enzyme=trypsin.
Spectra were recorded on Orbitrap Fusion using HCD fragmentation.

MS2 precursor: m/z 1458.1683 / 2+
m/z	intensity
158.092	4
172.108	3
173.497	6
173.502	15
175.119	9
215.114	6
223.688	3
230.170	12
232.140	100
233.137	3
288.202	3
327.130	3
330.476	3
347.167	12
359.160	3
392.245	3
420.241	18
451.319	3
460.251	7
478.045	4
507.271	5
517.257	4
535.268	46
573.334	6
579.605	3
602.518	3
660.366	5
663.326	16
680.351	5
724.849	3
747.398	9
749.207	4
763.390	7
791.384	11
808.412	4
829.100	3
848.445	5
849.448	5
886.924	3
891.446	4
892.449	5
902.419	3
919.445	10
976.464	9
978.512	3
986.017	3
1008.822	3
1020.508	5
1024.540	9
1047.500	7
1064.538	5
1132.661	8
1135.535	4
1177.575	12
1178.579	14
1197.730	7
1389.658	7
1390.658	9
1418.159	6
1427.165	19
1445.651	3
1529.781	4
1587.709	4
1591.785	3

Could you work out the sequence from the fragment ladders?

The precursor m/z of 1458.1683 at charge 2+ translates to a neutral mass of 2914.322 Da.

The y ions, taken from the C-terminus, build up from water plus a proton (19.018):
y1 175.119: +156.101 = R
y2 232.140: +57.021 = G
y3 347.167: +115.027 = D
y4 460.251: +113.084 = L/I
y5 573.334: +113.083 = L/I
y6 660.366: +87.032 = S
y7 747.398: +87.032 = S
y8 848.445: +101.047 = T
y? 1177.575: +329.130 = residues left unassigned
y? 1389.658: +212.083 = a gap, perhaps D + P
Whole peptide (MH+) minus the last y ion: 1525.67 = residues left unassigned

We read the b series from the N-terminus, starting from a proton (1.007):
b1 420.241: +419.234 = D with the terminal +304.21
b2 535.268: +115.027 = D
b3 663.326: +128.058 = Q
b4 791.384: +128.058 = Q
b5 919.445: +128.061 = Q
b6 976.464: +57.019 = G
b7 1047.500: +71.036 = A

Between the cleavages of b 1047.500 and y 1389.658, by the precursor mass: 479.18 = residues left unassigned

From these steps alone: [TMTpro]-DDQQQGA<479.18><212.083><329.130>TSSLLDGR. Mass does not tell L from I, so L stands for either.

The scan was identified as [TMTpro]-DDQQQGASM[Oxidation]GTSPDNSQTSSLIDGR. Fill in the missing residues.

SM[Oxidation]GTS weighs 479.169, for the gap of 479.18.
PD weighs 212.080, for the gap of 212.083.
NSQ weighs 329.134, for the gap of 329.130.
The peptide's calculated mass is 2914.317 Da.

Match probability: 99%
Fragment annotation: y1 +R 175.119 | y2 +G 232.140 | y3 +D 347.167 | y4 +I 460.251 | y5 +L 573.334 | y6 +S 660.366 | y7 +S 747.398 | y8 +T 848.445 | y11 +NSQ 1177.575 | y13 +PD 1389.658 | b1 +[TMTpro]-D 420.241 | b2 +D 535.268 | b3 +Q 663.326 | b4 +Q 791.384 | b5 +Q 919.445 | b6 +G 976.464 | b7 +A 1047.500 | y1-NH3 158.092 | y2-NH3 215.114 | b2-H2O 517.257 | b5-NH3 902.419 | a1 392.245 | a2 507.271 | a4 763.390 | a5 891.446 | int(PDN) 327.130 | y8 M+1 849.448 | y11 M+1 1178.579 | y13 M+1 1390.658